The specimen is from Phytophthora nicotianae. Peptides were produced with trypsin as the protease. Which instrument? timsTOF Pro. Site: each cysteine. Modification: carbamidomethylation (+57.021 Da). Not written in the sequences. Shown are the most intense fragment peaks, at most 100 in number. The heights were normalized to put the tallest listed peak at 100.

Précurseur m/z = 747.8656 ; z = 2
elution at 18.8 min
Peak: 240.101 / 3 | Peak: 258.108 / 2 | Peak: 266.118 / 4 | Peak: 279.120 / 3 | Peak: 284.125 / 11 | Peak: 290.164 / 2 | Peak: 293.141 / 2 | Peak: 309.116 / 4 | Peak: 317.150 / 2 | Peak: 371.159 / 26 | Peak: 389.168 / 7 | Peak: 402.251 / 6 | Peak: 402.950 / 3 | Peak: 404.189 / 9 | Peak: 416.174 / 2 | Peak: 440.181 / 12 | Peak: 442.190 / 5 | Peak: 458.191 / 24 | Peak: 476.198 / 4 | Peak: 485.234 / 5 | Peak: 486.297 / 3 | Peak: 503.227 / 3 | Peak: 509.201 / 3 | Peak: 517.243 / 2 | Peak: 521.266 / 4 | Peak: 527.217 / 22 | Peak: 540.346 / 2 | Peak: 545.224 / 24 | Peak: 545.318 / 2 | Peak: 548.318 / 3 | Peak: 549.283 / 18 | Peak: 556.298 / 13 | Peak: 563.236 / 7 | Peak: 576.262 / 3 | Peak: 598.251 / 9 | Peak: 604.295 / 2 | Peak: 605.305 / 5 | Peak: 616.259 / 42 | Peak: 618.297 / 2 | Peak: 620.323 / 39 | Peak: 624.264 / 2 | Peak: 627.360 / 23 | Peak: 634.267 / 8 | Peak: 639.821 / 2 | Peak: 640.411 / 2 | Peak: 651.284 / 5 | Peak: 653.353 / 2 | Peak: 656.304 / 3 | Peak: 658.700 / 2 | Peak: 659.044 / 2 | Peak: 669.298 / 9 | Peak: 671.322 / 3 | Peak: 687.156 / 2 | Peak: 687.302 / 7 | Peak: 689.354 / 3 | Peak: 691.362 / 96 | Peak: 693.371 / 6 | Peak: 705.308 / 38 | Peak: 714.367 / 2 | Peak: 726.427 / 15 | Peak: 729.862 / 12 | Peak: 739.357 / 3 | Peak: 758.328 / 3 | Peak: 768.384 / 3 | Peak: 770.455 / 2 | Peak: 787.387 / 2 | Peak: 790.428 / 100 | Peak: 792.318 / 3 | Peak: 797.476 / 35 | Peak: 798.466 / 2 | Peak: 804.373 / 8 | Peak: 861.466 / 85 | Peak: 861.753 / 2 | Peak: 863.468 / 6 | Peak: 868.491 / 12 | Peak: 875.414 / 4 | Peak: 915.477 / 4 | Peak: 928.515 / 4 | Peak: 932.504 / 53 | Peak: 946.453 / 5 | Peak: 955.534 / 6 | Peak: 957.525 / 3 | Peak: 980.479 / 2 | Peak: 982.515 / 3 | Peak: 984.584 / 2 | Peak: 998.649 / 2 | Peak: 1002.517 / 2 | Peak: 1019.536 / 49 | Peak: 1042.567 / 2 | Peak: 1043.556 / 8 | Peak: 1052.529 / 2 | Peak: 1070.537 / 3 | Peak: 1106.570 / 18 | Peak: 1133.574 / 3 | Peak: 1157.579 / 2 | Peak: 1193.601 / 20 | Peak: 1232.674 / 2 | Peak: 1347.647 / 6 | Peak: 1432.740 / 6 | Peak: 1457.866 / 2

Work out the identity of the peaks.
402.25 = y3 +VQR | 549.28 = y4 +M[+15.9949] | 620.32 = y5 +A | 691.36 = y6 +A | 790.43 = y7 +V | 861.47 = y8 +A | 932.50 = y9 +A | 1019.54 = y10 +S | 1106.57 = y11 +S | 1193.60 = y12 +S | 389.17 = b4 | 476.20 = b5 +S | 563.24 = b6 +S | 634.27 = b7 +A | 705.31 = b8 +A | 804.37 = b9 +V | 875.41 = b10 +A | 946.45 = b11 +A | 627.36 = y6-CH4SO | 726.43 = y7-CH4SO | 915.48 = y9-NH3 | 955.53 = y10-CH4SO | 1002.52 = y10-NH3 | 1042.57 = y11-CH4SO | 284.13 = b3-H2O | 371.16 = b4-H2O | 458.19 = b5-H2O | 545.22 = b6-H2O | 616.26 = b7-H2O | 687.30 = b8-H2O | 739.36 = p-NH3(2+) | 317.15 = int SSAA

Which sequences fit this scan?
[+42.0106]-ASTSSSAAVAAM[+15.9949]VQR (almost certain)

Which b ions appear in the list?
b4, b5, b6, b7, b8, b9, b10 and b11.

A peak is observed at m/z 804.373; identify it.
You are looking at b9 at m/z 804.373, which corresponds to the first 9 residues (ASTSSSAAV), charge 1+.

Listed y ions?
y3, y4, y5, y6, y7, y8, y9, y10, y11 and y12.